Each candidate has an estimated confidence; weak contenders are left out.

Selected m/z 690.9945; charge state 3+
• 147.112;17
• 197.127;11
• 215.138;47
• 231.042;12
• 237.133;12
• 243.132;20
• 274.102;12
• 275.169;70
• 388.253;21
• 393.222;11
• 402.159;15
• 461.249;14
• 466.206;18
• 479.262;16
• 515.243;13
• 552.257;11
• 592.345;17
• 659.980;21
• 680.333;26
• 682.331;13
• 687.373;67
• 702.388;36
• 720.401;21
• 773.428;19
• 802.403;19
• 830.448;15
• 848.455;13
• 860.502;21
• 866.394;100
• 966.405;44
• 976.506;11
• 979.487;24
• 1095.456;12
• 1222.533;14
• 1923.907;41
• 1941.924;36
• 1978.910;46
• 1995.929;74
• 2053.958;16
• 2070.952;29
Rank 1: EIVHIQAGQC[Glutathione]GNQIGAK (prob. 0.45); else EIVHLQAGQC[Glutathione]GNQIGAK (prob. 0.45)
I/L variants: identical fragment masses.
What each peak is for the first candidate: y3+ at 275.169, y7+ at 687.373, a2+ at 215.138, y16+ at 1941.924, b6-H2O+ at 702.388, p+ at 2070.952, b6+ at 720.401, y4+ at 388.253, b2+ at 243.132, b7-H2O+ at 773.428, b5+ at 592.345, y1+ at 147.112, b4+ at 479.262, b8-H2O+ at 830.448, b4-H2O+ at 461.249, b8+ at 848.455, int(VH) at 237.133, y8+ at 1095.456, b9+ at 976.506

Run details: Organism: Homo sapiens. Recorded for this sample: strain: HCT116; material: cells; treatment: doxorubicin and biotin; dose: doxorubicin 1 µM; biotin 50 µM; time: 24 h; medium: McCoy's 5A with dialyzed FBS; extract: streptavidin enrichment of biotinylated proteins. Enzyme: trypsin. Spectrometer: Q Exactive. Where isotope peaks gave a fragment's charge, it was converted to its singly charged m/z.